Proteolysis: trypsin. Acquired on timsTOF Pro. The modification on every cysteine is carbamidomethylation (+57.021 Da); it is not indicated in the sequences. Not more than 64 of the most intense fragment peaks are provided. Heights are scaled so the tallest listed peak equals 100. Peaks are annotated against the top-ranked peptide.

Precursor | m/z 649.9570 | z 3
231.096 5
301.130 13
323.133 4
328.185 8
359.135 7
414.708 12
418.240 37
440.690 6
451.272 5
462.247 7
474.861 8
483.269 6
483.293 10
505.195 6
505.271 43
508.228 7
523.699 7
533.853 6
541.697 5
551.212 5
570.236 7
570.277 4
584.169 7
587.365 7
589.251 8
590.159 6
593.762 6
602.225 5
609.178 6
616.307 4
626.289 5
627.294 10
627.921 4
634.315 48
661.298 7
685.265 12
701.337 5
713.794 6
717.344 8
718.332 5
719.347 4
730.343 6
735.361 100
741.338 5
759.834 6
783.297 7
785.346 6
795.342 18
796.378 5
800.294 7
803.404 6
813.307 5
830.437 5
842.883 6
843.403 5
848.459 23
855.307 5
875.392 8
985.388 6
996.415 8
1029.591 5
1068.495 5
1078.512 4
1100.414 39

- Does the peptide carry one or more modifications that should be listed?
  The answer is no.

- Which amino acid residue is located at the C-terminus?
  R, arginine.

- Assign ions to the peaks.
  - 418.240: y4
- 505.271: y5 +S
- 634.315: y6 +E
- 735.361: y7 +T
- 301.130: b2 +YH
- 626.289: b5 +PID
- 985.388: b8 +DED
- 1100.414: b9 +D
- 616.307: y6-18
- 717.344: y7-18
- 718.332: y7-17
- 830.437: y8-18
- 231.096: internal TE
- 570.236: internal PIDDE
- 685.265: internal PIDDED

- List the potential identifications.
  YHPIDDEDDITESSVGR, confident, 99%

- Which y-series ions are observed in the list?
  y4, y5, y6 and y7.

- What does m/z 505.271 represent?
  The peak at m/z 505.271 is the ion y5, which here means the last 5 residues (SSVGR), charge 1+.

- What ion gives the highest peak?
  For m/z 735.361, the assignment is y7: the last 7 residues (TESSVGR), charge 1+.

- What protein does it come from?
  Fibronectin (A0A8C7TI06, Oncorhynchus mykiss), residues 1408 to 1424 (not unique: other genes encoding it, 11).